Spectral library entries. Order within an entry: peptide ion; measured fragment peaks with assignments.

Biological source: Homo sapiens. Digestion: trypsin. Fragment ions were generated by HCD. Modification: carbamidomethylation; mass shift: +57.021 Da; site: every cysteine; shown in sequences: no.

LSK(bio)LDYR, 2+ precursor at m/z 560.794
110.071 96
120.081 71
129.102 75
136.076 35 Imm-Y
173.128 38 a2
175.119 69 y1
201.123 84 b2
207.113 17
215.139 19
229.118 23 int LD
246.127 50
272.172 19
310.158 60
338.182 100 y2
346.207 8
383.214 18
432.252 16
453.209 29 y3
460.737 16 y5²⁺
489.765 12
504.251 18 y6²⁺
555.296 16 b3
566.293 41 y4
628.341 13
662.388 11
692.384 11
719.899 8
733.345 8
737.455 23
754.915 10
755.417 27
765.403 12 b5-H2O
807.409 24
821.377 10
877.541 9
892.410 15
920.470 46 y5
1007.497 57 y6
1017.480 9
1020.521 8
Assignment confidence: 0.90